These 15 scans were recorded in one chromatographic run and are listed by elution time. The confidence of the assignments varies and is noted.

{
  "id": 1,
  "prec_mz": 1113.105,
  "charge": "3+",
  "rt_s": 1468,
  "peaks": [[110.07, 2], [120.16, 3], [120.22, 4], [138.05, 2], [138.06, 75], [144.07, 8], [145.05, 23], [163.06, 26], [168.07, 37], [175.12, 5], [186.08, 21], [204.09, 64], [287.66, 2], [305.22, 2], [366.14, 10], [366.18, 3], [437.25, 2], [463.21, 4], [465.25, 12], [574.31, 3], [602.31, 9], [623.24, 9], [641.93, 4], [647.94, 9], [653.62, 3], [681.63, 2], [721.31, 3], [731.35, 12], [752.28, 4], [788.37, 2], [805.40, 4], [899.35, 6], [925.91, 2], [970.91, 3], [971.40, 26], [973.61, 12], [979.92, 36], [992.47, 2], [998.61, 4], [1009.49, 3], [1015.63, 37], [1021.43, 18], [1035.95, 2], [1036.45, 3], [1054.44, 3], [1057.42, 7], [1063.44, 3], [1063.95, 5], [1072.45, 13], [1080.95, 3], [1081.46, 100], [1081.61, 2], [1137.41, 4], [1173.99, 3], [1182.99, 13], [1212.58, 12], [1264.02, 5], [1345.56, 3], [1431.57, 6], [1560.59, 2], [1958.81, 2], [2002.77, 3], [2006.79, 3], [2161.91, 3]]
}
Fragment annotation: y1 +R at 175.12; y4 +GAC[Carbamidomethyl] at 463.21; y5 +C[Carbamidomethyl] at 623.24; y6 +E at 752.28; y7 +F at 899.35; y9 +GT at 1057.42; b1 +[TMTpro]-C[Carbamidomethyl] at 465.25; b2 +H at 602.31; b3 +E at 731.35; b3^2 at 366.18; b4 +G at 788.37; a1 at 437.25; a2 at 574.31; HexNAc fragment at 138.06; HexNAc fragment at 144.07; HexNAc-2H2O at 168.07; HexNAc-H2O at 186.08; HexNAc at 204.09; HexHexNAc at 366.14; Y0^3 at 653.62; Y1^3 at 721.31; Y0^2 at 979.92; Y1^2 at 1081.46; Y2^2 at 1182.99; Y3^2 at 1264.02; Y0 at 1958.81; Y1 at 2161.91; imm(H) at 110.07; intact tag at 305.22
Possible peptides:
1) [TMTpro]-C[Carbamidomethyl]HEGN[Glycan:HexNAc2Hex6]GTFEC[Carbamidomethyl]GAC[Carbamidomethyl]R: 90%

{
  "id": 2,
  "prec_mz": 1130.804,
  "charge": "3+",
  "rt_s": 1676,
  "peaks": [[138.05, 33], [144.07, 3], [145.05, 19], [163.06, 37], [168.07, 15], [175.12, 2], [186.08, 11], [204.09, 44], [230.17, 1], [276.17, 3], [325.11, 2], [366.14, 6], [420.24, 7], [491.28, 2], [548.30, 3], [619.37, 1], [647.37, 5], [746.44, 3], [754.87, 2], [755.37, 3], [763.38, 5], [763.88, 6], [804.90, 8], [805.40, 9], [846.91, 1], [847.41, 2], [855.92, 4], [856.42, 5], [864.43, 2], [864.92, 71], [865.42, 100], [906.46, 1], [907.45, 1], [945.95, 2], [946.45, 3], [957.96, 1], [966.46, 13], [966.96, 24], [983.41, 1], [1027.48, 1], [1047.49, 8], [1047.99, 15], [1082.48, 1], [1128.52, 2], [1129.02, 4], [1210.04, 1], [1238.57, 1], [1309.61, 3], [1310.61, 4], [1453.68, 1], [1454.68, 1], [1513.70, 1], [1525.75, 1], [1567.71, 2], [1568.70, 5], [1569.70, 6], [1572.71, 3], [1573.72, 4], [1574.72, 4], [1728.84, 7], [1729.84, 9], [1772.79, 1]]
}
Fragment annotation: y1 +R at 175.12; y2 +T at 276.17; b1 +[TMTpro]-D at 420.24; b2 +A at 491.28; b3 +G at 548.30; b4 +V at 647.37; b5 +V at 746.44; b6 +C[Carbamidomethyl] at 906.46; a4 at 619.37; HexNAc fragment at 138.05; HexNAc fragment at 144.07; HexNAc-2H2O at 168.07; HexNAc-H2O at 186.08; HexNAc at 204.09; HexHexNAc at 366.14; Y0^2 at 763.38; Y1^2 at 864.92; Y2^2 at 966.46; Y3^2 at 1047.49; Y4^2 at 1128.52; Y0 at 1525.75; Y1 at 1728.84; Y0^2 isotope at 763.88; Y1^2 isotope at 865.42; Y2^2 isotope at 966.96; Y3^2 isotope at 1047.99; Y4^2 isotope at 1129.02; Y1 isotope at 1729.84
Possible peptides:
1) [TMTpro]-DAGVVC[Carbamidomethyl]TN[Glycan:HexNAc2Hex9]ETR: 90%

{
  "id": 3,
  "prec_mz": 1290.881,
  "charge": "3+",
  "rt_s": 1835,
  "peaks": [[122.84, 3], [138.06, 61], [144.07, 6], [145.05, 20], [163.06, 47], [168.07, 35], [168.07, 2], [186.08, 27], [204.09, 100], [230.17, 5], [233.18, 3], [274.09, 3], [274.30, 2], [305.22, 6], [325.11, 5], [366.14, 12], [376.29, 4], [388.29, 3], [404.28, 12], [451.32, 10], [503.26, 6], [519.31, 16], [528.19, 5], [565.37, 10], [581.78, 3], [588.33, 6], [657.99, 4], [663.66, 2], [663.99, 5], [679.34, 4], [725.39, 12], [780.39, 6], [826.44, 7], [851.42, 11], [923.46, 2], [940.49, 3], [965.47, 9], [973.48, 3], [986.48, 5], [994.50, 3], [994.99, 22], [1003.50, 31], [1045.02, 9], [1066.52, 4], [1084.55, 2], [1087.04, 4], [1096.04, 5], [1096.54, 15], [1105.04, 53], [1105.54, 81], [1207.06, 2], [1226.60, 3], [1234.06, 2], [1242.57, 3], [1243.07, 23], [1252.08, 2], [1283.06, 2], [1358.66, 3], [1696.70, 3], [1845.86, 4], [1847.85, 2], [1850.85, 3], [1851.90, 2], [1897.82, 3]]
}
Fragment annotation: y1 +K[TMTpro] at 451.32; y2 +N at 565.37; y3 +C[Carbamidomethyl] at 725.39; y4 +T at 826.44; y5 +N at 940.49; b1 +[TMTpro]-V at 404.28; b2 +D at 519.31; b3 +C[Carbamidomethyl] at 679.34; b4 +T at 780.39; b5 +A at 851.42; b6 +N at 965.47; b7 +T at 1066.52; y5-NH3 at 923.46; a1 at 376.29; HexNAc fragment at 138.06; HexNAc fragment at 144.07; HexNAc-2H2O at 168.07; HexNAc-H2O at 186.08; HexNAc at 204.09; HexHexNAc at 366.14; Hex2HexNAc at 528.19; Y0^2 at 1003.50; Y1^2 at 1105.04; intact tag at 305.22; Y1^2 isotope at 1105.54
Possible peptides:
1) [TMTpro]-VDC[Carbamidomethyl]TANTN[Glycan:HexNAc2Hex9]TC[Carbamidomethyl]NK[TMTpro]: 90%

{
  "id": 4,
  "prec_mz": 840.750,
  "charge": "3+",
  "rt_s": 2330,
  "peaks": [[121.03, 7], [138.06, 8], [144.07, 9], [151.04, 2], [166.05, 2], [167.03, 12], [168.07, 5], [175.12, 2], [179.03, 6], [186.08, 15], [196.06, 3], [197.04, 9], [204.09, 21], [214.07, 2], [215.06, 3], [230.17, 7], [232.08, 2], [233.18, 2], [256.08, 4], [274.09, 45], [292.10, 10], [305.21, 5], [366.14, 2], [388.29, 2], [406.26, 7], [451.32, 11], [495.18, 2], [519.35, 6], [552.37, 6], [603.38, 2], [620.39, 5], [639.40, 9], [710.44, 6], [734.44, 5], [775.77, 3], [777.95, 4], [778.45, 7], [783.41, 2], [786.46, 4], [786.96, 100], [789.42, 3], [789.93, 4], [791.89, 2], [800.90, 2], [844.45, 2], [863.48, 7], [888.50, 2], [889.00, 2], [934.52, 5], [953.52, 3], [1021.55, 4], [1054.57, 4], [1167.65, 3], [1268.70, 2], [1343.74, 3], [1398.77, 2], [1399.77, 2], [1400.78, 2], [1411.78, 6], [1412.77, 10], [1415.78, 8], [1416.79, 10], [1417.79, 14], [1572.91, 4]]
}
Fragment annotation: y1 +K[TMTpro] at 451.32; y2 +T at 552.37; y3 +S at 639.40; y4 +A at 710.44; y6 +NE at 953.52; y7 +T at 1054.57; y8 +L at 1167.65; b1 +[TMTpro]-T at 406.26; b2 +L at 519.35; b3 +T at 620.39; b4 +N at 734.44; b5 +E at 863.48; b6 +A at 934.52; b7 +S at 1021.55; HexNAc fragment at 138.06; HexNAc fragment at 144.07; HexNAc-2H2O at 168.07; HexNAc-H2O at 186.08; HexNAc at 204.09; NeuAc-H2O at 274.09; NeuAc at 292.10; HexHexNAc at 366.14; Y0^2 at 786.96; Y1^2 at 888.50; Y0 at 1572.91; intact tag at 305.21; Y1^2 isotope at 889.00
Possible peptides:
1) [TMTpro]-TLTNEASTK[TMTpro] and O-linked sugar of composition HexNAc1Hex1NeuAc2 (+947.323 Da), position not fixed by the fragments: 90%

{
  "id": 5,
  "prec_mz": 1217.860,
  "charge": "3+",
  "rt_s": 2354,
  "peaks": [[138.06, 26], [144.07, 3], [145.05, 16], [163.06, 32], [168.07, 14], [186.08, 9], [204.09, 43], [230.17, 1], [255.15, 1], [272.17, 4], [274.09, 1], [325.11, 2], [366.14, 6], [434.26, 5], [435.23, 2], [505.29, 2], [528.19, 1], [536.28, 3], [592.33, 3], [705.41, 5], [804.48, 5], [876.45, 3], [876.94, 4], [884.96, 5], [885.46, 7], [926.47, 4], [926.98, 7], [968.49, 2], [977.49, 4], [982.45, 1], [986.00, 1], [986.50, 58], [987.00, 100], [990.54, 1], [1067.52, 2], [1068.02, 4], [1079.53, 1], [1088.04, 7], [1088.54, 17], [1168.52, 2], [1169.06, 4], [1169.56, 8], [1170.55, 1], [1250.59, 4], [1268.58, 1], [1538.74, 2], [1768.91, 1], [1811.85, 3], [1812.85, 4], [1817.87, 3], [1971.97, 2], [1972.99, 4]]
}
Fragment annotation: y2 +PR at 272.17; y3 +Y at 435.23; y4 +T at 536.28; b1 +[TMTpro]-E at 434.26; b2 +A at 505.29; b3 +S at 592.33; b4 +I at 705.41; b5 +V at 804.48; b7 +GE at 990.54; y2-NH3 at 255.15; HexNAc fragment at 138.06; HexNAc fragment at 144.07; HexNAc-2H2O at 168.07; HexNAc-H2O at 186.08; HexNAc at 204.09; NeuAc-H2O at 274.09; HexHexNAc at 366.14; Hex2HexNAc at 528.19; Y0^2 at 884.96; Y1^2 at 986.50; Y2^2 at 1088.04; Y3^2 at 1169.06; Y0 at 1768.91; Y1 at 1971.97; Y0^2 isotope at 885.46; Y1^2 isotope at 987.00; Y2^2 isotope at 1088.54; Y3^2 isotope at 1169.56; Y1 isotope at 1972.99
Possible peptides:
1) [TMTpro]-EASIVGENETYPR carrying about 1882 Da of N-glycan of unsettled composition, taking the precursor as the M+1 isotope peak: 90%

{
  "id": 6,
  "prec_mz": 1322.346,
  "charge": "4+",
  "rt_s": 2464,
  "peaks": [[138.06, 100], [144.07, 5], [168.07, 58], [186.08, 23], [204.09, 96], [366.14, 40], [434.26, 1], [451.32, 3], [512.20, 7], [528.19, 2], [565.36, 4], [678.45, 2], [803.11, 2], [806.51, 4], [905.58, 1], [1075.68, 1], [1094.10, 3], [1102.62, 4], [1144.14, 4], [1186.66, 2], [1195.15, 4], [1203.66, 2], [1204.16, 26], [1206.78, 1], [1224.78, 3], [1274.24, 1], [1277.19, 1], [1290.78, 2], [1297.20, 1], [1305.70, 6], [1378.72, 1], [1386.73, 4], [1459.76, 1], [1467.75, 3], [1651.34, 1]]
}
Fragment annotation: y1 +K[TMTpro] at 451.32; y2 +N at 565.36; y3 +I at 678.45; y4 +Q at 806.51; y5 +V at 905.58; y7 +GL at 1075.68; y10 +SGA at 1290.78; b1 +[TMTpro]-E at 434.26; HexNAc fragment at 138.06; HexNAc fragment at 144.07; HexNAc-2H2O at 168.07; HexNAc-H2O at 186.08; HexNAc at 204.09; HexHexNAc at 366.14; HexHexNAcFuc at 512.20; Hex2HexNAc at 528.19; Y1^3 at 803.11; Y0^2 at 1102.62; Y1^2 at 1204.16; Y1+Fuc^2 at 1277.19; Y2^2 at 1305.70; Y2+Fuc^2 at 1378.72; Y3^2 at 1386.73; Y4^2 at 1467.75
Possible peptides:
1) [TMTpro]-EAGNHTSGAGLVQINK[TMTpro] with an N-glycan of about 3082 Da, composition not settled: 90%

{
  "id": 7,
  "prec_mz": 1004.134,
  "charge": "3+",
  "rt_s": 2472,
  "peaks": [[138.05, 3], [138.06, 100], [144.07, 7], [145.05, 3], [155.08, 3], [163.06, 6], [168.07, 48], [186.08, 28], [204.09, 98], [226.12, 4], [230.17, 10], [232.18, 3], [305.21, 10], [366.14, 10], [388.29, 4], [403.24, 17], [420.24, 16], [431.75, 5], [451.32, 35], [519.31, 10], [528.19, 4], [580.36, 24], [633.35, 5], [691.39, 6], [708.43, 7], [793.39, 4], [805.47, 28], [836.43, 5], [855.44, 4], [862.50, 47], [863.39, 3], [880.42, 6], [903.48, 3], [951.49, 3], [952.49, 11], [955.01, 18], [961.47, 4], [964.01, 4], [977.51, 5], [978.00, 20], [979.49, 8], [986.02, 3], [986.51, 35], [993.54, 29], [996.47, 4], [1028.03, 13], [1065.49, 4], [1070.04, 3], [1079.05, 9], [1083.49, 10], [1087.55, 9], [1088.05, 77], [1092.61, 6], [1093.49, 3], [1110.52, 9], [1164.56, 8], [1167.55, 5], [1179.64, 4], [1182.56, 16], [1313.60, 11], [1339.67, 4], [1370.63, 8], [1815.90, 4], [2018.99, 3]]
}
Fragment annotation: y1 +K[TMTpro] at 451.32; y2 +E at 580.36; y3 +Q at 708.43; y4 +P at 805.47; y4^2 at 403.24; y5 +G at 862.50; y5^2 at 431.75; y6 +M at 993.54; y7 +V at 1092.61; y8 +S at 1179.64; y9 +C[Carbamidomethyl] at 1339.67; b1 +[TMTpro]-D at 420.24; b2 +V at 519.31; b3 +N at 633.35; b4 +C[Carbamidomethyl] at 793.39; b5 +S at 880.42; b6 +V at 979.49; b7 +M at 1110.52; b8 +G at 1167.55; y3-NH3 at 691.39; b5-NH3 at 863.39; b6-H2O at 961.47; b7-NH3 at 1093.49; a6 at 951.49; HexNAc fragment at 138.06; HexNAc fragment at 144.07; HexNAc-2H2O at 168.07; HexNAc-H2O at 186.08; HexNAc at 204.09; HexHexNAc at 366.14; Hex2HexNAc at 528.19; Y0^2 at 986.51; Y1^2 at 1088.05; GP internal at 155.08; PQ internal at 226.12; intact tag at 305.21
Possible peptides:
1) [TMTpro]-DVNC[Carbamidomethyl]SVMGPQEK[TMTpro] carrying about 1038 Da of N-glycan of unsettled composition: 90%

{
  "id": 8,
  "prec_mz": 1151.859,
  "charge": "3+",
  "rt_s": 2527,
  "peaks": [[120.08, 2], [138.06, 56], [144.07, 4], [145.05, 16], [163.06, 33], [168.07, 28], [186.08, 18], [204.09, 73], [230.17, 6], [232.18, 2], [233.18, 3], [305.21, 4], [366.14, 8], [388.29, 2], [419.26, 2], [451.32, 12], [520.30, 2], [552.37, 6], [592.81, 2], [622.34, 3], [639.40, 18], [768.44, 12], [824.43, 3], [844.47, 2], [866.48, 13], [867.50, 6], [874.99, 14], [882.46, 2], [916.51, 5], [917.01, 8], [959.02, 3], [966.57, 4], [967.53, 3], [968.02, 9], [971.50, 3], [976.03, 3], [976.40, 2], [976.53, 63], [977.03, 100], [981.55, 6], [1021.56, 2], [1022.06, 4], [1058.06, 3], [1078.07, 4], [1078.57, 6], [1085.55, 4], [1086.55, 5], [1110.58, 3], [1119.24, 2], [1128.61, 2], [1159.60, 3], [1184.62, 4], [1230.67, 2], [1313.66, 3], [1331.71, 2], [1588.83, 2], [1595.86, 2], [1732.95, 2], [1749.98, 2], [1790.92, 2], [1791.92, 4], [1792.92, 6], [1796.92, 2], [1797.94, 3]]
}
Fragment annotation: y1 +K[TMTpro] at 451.32; y2 +T at 552.37; y3 +S at 639.40; y4 +E at 768.44; y7 +FNV at 1128.61; b1 +[TMTpro]-N at 419.26; b2 +T at 520.30; b5 +TFN at 882.46; b7 +VE at 1110.58; HexNAc fragment at 138.06; HexNAc fragment at 144.07; HexNAc-2H2O at 168.07; HexNAc-H2O at 186.08; HexNAc at 204.09; HexHexNAc at 366.14; Y0^2 at 874.99; Y1^2 at 976.53; Y2^2 at 1078.07; imm(F) at 120.08; intact tag at 305.21; Y1^2 isotope at 977.03; Y2^2 isotope at 1078.57
Possible peptides:
1) [TMTpro]-N[Glycan:HexNAc2Hex8]TTFNVESTK[TMTpro] picked at isotope +2: 90%

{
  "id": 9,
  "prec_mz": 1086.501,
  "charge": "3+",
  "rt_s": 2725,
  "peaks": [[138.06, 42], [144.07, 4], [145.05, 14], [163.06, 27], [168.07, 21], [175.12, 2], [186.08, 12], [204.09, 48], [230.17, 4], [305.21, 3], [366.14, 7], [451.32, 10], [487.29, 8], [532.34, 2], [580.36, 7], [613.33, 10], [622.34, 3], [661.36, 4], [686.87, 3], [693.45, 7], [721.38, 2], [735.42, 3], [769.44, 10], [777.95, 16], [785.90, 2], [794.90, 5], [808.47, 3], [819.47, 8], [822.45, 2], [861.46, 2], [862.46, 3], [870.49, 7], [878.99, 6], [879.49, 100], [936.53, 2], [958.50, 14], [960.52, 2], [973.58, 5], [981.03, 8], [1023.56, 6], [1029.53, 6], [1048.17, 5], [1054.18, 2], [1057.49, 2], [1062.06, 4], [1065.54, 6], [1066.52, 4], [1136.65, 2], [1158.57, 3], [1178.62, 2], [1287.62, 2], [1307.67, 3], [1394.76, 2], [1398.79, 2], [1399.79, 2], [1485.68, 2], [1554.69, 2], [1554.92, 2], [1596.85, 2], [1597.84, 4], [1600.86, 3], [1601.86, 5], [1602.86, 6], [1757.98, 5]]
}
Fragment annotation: y1 +K[TMTpro] at 451.32; y2 +E at 580.36; y3 +L at 693.45; y4 +D at 808.47; y5 +Q at 936.53; y6 +S at 1023.56; y7 +I at 1136.65; b2 +[TMTpro]-NI at 532.34; b5 +SQD at 862.46; HexNAc fragment at 138.06; HexNAc fragment at 144.07; HexNAc-2H2O at 168.07; HexNAc-H2O at 186.08; HexNAc at 204.09; HexHexNAc at 366.14; Y0^2 at 777.95; Y1^2 at 879.49; Y2^2 at 981.03; Y3^2 at 1062.06; Y1 at 1757.98; intact tag at 305.21
Possible peptides:
1) [TMTpro]-N[Glycan:HexNAc2Hex8]ISQDLEK[TMTpro]: 90%

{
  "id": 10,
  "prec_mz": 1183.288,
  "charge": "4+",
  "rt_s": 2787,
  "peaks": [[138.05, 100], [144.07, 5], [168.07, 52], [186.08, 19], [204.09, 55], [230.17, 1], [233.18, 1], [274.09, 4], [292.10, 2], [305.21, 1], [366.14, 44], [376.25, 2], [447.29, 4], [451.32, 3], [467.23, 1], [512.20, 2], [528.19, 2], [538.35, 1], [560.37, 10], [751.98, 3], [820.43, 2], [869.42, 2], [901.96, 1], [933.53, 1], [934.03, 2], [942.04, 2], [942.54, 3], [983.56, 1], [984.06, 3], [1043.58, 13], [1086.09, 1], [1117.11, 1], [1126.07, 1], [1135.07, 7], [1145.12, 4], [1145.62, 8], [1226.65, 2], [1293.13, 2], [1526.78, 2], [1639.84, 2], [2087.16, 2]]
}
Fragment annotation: y1 +K[TMTpro] at 451.32; y2 +S at 538.35; y9 at 1226.65; b1 +[TMTpro]-A at 376.25; b2 +A at 447.29; b3 +I at 560.37; HexNAc fragment at 138.05; HexNAc fragment at 144.07; HexNAc-2H2O at 168.07; HexNAc-H2O at 186.08; HexNAc at 204.09; NeuAc-H2O at 274.09; NeuAc at 292.10; HexHexNAc at 366.14; Hex2HexNAc at 528.19; Y0^2 at 942.04; Y1^2 at 1043.58; Y2^2 at 1145.12; intact tag at 305.21; Y0^2 isotope at 942.54; Y2^2 isotope at 1145.62
Possible peptides:
1) [TMTpro]-AAIPSALDTNSSK[TMTpro] with an N-glycan of about 2847 Da, composition not settled: 90%

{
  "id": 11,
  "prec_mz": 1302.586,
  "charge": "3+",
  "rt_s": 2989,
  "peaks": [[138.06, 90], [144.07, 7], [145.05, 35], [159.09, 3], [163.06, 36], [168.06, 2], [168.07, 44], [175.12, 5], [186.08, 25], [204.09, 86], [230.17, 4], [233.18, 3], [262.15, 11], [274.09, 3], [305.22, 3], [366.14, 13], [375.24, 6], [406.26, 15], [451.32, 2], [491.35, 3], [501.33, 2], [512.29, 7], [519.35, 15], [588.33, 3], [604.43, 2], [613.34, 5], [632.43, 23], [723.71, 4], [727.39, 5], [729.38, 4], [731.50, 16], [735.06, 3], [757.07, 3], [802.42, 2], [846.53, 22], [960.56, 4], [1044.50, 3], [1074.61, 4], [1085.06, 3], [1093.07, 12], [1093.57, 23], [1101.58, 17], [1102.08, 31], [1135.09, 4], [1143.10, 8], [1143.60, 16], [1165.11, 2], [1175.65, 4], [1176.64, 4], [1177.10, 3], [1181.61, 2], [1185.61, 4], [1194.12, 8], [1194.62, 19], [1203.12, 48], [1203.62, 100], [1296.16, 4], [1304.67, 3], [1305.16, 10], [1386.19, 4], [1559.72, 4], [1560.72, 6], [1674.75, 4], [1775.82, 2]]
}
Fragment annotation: no ion series assigned
Possible peptides: no confident match

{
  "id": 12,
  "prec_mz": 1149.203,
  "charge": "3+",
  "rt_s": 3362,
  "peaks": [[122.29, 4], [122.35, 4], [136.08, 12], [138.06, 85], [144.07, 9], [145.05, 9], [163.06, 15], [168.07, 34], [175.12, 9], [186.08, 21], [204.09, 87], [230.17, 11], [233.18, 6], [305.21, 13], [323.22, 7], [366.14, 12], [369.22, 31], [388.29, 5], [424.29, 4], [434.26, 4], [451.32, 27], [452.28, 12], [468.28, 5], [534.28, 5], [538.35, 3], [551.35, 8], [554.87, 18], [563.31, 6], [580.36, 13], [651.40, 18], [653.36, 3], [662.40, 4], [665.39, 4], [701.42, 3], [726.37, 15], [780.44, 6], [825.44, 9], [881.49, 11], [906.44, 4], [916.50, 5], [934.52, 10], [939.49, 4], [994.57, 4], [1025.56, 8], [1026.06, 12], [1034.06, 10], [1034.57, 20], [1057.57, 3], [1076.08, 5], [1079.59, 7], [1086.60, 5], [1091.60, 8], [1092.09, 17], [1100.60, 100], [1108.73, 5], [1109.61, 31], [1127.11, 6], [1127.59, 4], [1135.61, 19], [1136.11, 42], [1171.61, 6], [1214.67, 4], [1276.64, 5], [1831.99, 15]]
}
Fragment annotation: y1 +K[TMTpro] at 451.32; y2 +E at 580.36; y3 +A at 651.40; y4 +E at 780.44; y5 +T at 881.49; y6 +L at 994.57; y8 +GY at 1214.67; b1 +[TMTpro]-F at 452.28; b2 +V at 551.35; b3 +N at 665.39; a1 at 424.29; HexNAc fragment at 138.06; HexNAc fragment at 144.07; HexNAc-2H2O at 168.07; HexNAc-H2O at 186.08; HexNAc at 204.09; HexHexNAc at 366.14; Y0^2 at 1034.06; Y1^2 at 1135.61; imm(Y) at 136.08; intact tag at 305.21; Y0^2 isotope at 1034.57; Y1^2 isotope at 1136.11
Possible peptides:
1) [TMTpro]-FVN[Glycan:HexNAc2Hex6]STGYLTEAEK[TMTpro]: 90%

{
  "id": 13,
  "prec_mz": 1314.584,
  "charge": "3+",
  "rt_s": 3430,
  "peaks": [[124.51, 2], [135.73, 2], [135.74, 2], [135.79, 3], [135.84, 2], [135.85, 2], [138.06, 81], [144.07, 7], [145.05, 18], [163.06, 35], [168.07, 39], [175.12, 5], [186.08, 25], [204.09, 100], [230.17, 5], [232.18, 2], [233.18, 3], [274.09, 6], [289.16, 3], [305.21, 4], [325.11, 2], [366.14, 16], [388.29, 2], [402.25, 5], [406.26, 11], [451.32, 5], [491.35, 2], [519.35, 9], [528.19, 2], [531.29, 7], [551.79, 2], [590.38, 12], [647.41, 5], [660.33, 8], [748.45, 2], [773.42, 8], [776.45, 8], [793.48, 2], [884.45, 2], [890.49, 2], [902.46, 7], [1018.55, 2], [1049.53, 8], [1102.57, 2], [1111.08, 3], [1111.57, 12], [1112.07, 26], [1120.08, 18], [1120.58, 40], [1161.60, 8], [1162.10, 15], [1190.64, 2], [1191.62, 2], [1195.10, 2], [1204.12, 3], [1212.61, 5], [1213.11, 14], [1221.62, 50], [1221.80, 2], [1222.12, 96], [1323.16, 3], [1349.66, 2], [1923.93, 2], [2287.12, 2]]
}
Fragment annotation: y1 +R at 175.12; y2 +N at 289.16; y3 +L at 402.25; y4 +E at 531.29; y5 +E at 660.33; y6 +I at 773.42; y7 +E at 902.46; y8 +F at 1049.53; y10 +TA at 1221.62; y11 +Q at 1349.66; b1 +[TMTpro]-T at 406.26; b2 +L at 519.35; b3 +A at 590.38; b4 +G at 647.41; b5 +E at 776.45; b6 +N at 890.49; b7 +Q at 1018.55; b9 +TA at 1190.64; y7-H2O at 884.45; b8-NH3 at 1102.57; a2 at 491.35; a5 at 748.45; HexNAc fragment at 138.06; HexNAc fragment at 144.07; HexNAc-2H2O at 168.07; HexNAc-H2O at 186.08; HexNAc at 204.09; HexHexNAc at 366.14; Hex2HexNAc at 528.19; Y0^2 at 1120.08; Y2^2 at 1323.16; intact tag at 305.21; Y0^2 isotope at 1120.58
Possible peptides:
1) [TMTpro]-TLAGENQTAFEIEELNR carrying about 1703 Da of N-glycan of unsettled composition: 90%

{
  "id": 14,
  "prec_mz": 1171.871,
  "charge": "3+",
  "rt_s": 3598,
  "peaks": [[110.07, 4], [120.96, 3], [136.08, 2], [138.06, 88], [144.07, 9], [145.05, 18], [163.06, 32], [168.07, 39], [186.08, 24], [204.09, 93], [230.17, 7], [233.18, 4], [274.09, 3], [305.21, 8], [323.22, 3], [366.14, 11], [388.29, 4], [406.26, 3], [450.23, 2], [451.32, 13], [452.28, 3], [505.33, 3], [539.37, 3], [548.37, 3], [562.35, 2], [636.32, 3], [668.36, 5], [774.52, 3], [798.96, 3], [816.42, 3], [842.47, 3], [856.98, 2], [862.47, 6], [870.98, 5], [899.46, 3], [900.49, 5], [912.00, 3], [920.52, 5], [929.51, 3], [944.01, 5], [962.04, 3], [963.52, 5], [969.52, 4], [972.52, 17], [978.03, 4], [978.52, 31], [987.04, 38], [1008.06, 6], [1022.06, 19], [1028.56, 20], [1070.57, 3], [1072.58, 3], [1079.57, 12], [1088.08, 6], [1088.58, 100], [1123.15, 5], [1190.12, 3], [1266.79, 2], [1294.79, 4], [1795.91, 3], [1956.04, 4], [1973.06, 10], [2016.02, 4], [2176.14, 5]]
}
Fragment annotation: b1 +[TMTpro]-T at 406.26; b2 +V at 505.33; b4 +IR at 774.52; b8 at 1294.79; b11^2 +TNS at 798.96; b12^2 +S at 842.47; b13^2 +G at 870.98; b14^2 +V at 920.52; b13-NH3^2 at 862.47; b14-NH3^2 at 912.00; a8 at 1266.79; HexNAc fragment at 138.06; HexNAc fragment at 144.07; HexNAc-2H2O at 168.07; HexNAc-H2O at 186.08; HexNAc at 204.09; HexHexNAc at 366.14; Y0^2 at 987.04; Y1^2 at 1088.58; Y2^2 at 1190.12; Y0 at 1973.06; Y1 at 2176.14; imm(Y) at 136.08; intact tag at 305.21
Possible peptides:
1) [TMTpro]-TVIRPFYLTN[Glycan:HexNAc2Hex7]SSGVD: 90%

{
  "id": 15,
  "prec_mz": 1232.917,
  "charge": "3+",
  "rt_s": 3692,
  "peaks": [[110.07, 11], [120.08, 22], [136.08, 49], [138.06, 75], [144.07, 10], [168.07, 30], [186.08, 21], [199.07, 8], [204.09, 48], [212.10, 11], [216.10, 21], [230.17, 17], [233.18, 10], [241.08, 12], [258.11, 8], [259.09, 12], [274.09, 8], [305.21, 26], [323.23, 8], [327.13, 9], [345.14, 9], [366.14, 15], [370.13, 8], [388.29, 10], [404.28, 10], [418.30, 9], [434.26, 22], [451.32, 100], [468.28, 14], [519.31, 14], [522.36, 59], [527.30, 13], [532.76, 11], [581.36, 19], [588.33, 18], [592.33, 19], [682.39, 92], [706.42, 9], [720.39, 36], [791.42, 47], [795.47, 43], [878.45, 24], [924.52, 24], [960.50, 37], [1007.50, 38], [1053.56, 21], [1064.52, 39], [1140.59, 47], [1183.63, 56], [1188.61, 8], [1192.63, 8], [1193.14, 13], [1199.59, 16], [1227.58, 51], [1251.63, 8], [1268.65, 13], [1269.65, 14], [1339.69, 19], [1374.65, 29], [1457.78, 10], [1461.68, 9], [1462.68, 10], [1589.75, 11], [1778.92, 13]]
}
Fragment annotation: no ion series assigned
Possible peptides: unidentified

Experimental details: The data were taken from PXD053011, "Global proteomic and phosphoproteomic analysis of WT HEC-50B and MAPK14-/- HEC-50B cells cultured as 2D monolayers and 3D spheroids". Taxon: Homo sapiens. Experimental condition: strain: HEC-50B; material: cells; time: 12 days culture; extract: phosphopeptides (Fe-NTA enrichment); mixed conditions: wild type and MAPK14 knockout, 2D monolayer and 3D spheroid; fraction: 4. The protease here was trypsin. Acquired on Orbitrap Exploris 480 with HCD.